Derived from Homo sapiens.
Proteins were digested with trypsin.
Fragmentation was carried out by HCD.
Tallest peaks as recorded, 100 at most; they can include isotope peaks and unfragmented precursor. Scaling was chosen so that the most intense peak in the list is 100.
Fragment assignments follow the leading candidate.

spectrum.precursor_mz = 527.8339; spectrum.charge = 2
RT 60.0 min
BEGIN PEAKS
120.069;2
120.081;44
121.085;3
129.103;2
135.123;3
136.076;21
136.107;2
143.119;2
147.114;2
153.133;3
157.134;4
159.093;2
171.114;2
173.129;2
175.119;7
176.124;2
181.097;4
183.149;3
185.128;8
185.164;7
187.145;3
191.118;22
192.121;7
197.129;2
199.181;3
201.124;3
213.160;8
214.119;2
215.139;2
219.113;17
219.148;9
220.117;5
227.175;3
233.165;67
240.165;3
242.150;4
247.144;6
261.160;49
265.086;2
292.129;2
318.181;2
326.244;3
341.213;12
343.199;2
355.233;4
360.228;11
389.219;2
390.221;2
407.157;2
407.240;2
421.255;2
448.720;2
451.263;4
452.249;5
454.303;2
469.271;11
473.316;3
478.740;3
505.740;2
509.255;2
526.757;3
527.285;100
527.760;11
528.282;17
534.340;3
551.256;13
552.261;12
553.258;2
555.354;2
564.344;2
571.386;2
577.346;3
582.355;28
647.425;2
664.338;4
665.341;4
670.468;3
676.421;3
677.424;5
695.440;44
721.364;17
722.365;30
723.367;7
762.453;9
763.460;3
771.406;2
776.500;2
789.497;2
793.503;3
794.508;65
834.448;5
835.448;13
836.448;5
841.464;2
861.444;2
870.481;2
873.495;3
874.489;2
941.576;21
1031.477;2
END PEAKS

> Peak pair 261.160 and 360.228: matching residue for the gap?
gap=99.068; residue=valine (V); residue mass=99.068

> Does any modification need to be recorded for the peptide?
Yes. Modification entry: a heavy SILAC label on K9.

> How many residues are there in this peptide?
Peptide length = 9 residues.

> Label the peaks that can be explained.
153.133 y1, 240.165 y2, 341.213 y3, 469.271 y4, 582.355 y5, 695.440 y6, 794.508 y7, 941.576 y8, 261.160 b2, 360.228 b3, 473.316 b4, 135.123 y1-18, 136.107 y1-17, 451.263 y4-18, 452.249 y4-17, 564.344 y5-18, 677.424 y6-18, 776.500 y7-18, 233.165 a2, 185.164 internal-VL-28, 199.181 internal-LL-28, 213.160 internal-VL, 219.148 internal-FV-28, 227.175 internal-LL, 242.150 internal-LQ, 247.144 internal-FV, 326.244 internal-VLL, 343.199 internal-LQT, 355.233 internal-LLQ, 454.303 internal-VLLQ, 120.081 imm F, 121.085 imm F+i

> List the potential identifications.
{"LFVLLQTSK[Label:13C(6)]": "99%"}

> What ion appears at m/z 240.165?
The ion y2 gives the peak at m/z 240.165; it corresponds to the last 2 residues (SK), charge 1+.

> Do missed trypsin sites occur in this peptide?
The peptide contains none.

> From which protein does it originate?
Ubiquitin carboxyl-terminal hydrolase 47 (USP47, Q96K76), residues 239 to 247.

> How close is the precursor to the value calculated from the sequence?
We calculate m/z 527.8338, so the error is +0.3 ppm.